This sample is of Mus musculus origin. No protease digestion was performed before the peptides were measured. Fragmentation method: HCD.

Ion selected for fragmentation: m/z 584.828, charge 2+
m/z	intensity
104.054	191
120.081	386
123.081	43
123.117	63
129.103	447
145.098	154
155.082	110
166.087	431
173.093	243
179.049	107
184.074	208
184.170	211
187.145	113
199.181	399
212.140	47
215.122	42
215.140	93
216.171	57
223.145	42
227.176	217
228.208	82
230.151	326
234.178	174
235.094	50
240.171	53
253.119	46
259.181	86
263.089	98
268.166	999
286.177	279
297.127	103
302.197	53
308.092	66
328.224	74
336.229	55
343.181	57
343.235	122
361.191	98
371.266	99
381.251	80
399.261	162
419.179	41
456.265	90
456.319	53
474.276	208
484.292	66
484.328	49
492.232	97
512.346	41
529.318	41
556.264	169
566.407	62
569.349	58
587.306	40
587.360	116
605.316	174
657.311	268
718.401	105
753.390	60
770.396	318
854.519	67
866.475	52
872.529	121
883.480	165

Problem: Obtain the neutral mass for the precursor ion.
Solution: Multiplying (m/z − 1.00728) by 2 gives a neutral mass of 1167.641 Da.

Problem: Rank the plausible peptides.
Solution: ATIILTKMMF
Confidence: high, 99%

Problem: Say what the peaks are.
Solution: 104.054 M immonium, 120.081 F immonium, 145.098 a2, 155.082 b2-H2O, 166.087 y1, 173.093 b2, 187.145 internal-TI-CO, 199.181 internal-II-CO, 212.140 internal-TK-H2O, 215.140 internal-TI, 227.176 internal-II, 230.151 internal-TK, 235.094 internal-MM-CO, 263.089 internal-MM, 268.166 b3-H2O, 286.177 b3, 297.127 y2, 328.224 internal-TII, 343.181 internal-TKM-H2O, 343.235 internal-LTK, 361.191 internal-TKM, 371.266 a4, 381.251 b4-H2O, 399.261 b4, 456.319 internal-ILTK, 474.276 internal-LTKM, 492.232 internal-TKMM, 512.346 b5, 556.264 y4, 657.311 y5, 770.396 y6, 854.519 b8-H2O, 872.529 b8, 883.480 y7

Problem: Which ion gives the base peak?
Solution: m/z 268.166 is b3-H2O: the first 3 residues (ATI), charge 1+ after loss of water.

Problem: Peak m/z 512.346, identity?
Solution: The ion at m/z 512.346 is b5, corresponding to the first 5 residues (ATIIL), charge 1+.

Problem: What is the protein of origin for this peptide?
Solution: Microsomal glutathione S-transferase 1 (Mgst1, Q91VS7), residues 20 to 29.